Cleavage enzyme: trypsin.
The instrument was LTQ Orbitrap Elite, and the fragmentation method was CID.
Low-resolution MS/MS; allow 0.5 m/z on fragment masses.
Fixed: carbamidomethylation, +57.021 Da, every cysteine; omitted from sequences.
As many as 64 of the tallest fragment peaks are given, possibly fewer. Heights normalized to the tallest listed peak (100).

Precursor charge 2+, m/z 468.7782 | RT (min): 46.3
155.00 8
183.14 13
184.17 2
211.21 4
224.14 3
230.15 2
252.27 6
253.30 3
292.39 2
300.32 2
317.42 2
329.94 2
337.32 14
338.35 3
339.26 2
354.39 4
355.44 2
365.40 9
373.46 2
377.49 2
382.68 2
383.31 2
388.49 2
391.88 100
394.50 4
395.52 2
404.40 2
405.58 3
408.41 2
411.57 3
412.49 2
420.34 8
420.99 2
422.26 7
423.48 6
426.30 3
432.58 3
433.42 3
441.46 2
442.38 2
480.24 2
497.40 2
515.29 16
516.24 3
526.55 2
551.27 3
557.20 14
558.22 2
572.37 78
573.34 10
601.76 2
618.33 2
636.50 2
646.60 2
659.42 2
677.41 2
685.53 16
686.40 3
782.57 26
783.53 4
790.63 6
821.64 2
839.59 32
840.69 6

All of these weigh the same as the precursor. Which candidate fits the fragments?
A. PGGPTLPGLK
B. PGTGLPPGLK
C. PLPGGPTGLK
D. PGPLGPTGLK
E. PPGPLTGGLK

PGPLGPTGLK, option D. Matched b and y ions stand at 8 for A, 9 for B, 10 for C, 14 for D and 7 for E.

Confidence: confident
Annotated peaks:
ion	m/z
a3	224.14
b3	252.27
y3	317.42
a4	337.32
b4	365.40
y8++	391.88
b5-H2O	404.40
y9++	420.34
b5	422.26
y5	515.29
y5 iso1	516.24
y6	572.37
y6 iso1	573.34
y7	685.53
y7 iso1	686.40
y8	782.57
y8 iso1	783.53
b9	790.63
y9	839.59
y9 iso1	840.69